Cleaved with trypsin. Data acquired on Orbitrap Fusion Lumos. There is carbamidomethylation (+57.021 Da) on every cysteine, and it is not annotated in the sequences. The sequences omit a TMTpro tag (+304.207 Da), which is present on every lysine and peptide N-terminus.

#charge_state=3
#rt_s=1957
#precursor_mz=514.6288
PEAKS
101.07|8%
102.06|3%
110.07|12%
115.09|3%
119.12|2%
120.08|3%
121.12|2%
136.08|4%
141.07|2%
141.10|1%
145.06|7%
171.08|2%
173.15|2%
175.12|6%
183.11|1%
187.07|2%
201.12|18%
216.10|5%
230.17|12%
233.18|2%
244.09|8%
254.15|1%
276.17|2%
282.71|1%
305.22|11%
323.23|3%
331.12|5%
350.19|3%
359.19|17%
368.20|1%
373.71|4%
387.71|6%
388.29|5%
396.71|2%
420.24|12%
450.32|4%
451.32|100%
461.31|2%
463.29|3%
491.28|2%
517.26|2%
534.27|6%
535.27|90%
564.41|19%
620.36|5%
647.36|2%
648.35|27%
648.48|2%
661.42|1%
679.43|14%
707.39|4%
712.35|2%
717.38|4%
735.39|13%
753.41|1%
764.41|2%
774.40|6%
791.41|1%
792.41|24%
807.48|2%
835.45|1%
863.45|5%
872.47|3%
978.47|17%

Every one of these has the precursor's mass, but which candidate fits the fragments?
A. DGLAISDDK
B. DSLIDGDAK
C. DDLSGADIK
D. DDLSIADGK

Pick C, DDLSGADIK. Matched b and y ions stand at 2 for A, 3 for B, 11 for C and 6 for D.

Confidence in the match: secure, 99%
Assigned peaks:
145.06: int(SG)
183.11: int(LS-H2O)
187.07: int(AD)
201.12: int(LS)
216.10: int(SGA)
244.09: int(GAD)
282.71: y2++
305.22: cleaved tag
331.12: int(SGAD)
420.24: b1
451.32: y1
517.26: b2-H2O
535.27: b2
564.41: y2
620.36: a3
648.35: b3
661.42: y3-H2O
679.43: y3
707.39: a4
717.38: b4-H2O
735.39: b4
764.41: a5
774.40: b5-H2O
792.41: b5
835.45: a6
863.45: b6
978.47: b7